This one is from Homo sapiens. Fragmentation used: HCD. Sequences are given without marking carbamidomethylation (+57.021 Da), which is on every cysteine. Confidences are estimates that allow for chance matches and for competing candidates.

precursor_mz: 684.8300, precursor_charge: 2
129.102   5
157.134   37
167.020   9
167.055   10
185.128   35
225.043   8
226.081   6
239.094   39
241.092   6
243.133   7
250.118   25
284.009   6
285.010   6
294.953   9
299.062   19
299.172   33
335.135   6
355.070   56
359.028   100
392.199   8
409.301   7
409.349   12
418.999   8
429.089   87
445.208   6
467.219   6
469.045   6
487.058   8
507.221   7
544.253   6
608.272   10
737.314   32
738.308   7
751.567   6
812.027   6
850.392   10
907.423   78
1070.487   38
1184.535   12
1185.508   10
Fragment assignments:
* 392.199 = y(3) +NMK
* 507.221 = y(4) +D
* 608.272 = y(5) +T
* 737.314 = y(6) +E
* 850.392 = y(7) +L
* 907.423 = y(8) +G
* 1070.487 = y(9) +Y
* 1184.535 = y(10) +N
* 185.128 = b(2) +AL
* 299.172 = b(3) +N
* 129.102 = y(1)-H2O
* 445.208 = b(4)-NH3
* 157.134 = a(2)
* 335.135 = NYG internal
Peptide: ALNYGLETDNMK
Estimated probability: 0.99
Runners-up: none
Chemical formula: C58H93N15O21S
Intensity explained: 40%
Cleavages seen: 8 of 11
Precursor neutral mass: 1367.645 Da
Residues whose order the peaks leave open: A1-L2, N10-K12